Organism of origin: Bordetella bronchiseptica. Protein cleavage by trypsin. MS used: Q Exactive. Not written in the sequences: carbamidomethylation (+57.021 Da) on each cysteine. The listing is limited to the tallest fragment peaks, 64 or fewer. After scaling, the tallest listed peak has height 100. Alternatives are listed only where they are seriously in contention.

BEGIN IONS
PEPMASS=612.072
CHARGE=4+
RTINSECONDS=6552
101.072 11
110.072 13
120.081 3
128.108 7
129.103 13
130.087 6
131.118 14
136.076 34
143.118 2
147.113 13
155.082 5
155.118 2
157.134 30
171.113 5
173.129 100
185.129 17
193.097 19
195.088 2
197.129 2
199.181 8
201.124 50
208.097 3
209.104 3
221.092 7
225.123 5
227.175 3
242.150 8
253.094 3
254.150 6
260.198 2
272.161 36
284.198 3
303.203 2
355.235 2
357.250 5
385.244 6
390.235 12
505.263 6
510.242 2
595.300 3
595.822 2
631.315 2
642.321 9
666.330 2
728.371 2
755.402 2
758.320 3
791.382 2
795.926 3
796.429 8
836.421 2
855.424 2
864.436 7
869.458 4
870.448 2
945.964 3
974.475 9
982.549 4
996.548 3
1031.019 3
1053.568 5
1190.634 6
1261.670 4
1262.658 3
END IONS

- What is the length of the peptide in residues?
  24 residues in total.

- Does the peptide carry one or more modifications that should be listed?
  None.

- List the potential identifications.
  1. TVAIIGYGSQGHAHALNLHDSGVK, 0.99

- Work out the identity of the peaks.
  101.072	immonium Q
110.072	immonium H
129.103	y1-H2O
130.087	y1-NH3
136.076	immonium Y
143.118	VA-CO internal
147.113	y1
157.134	AI-CO internal
171.113	VA internal
173.129	a2
185.129	AI internal
193.097	GY-CO internal
195.088	GH internal
199.181	II-CO internal
201.124	b2
209.104	HA internal
221.092	GY internal
227.175	II internal
253.094	HD internal
254.150	b3-H2O
272.161	b3
284.198	VAI internal
303.203	y3
355.235	AIIG internal
357.250	a4
385.244	b4
390.235	y4
505.263	y5
595.822	y11^2+
642.321	y6
728.371	y14^2+
755.402	y7
855.424	y17-H2O^2+
864.436	y17^2+
869.458	y8
945.964	y18^2+
974.475	y19^2+
1031.019	y20^2+
1053.568	y10
1190.634	y11
1261.670	y12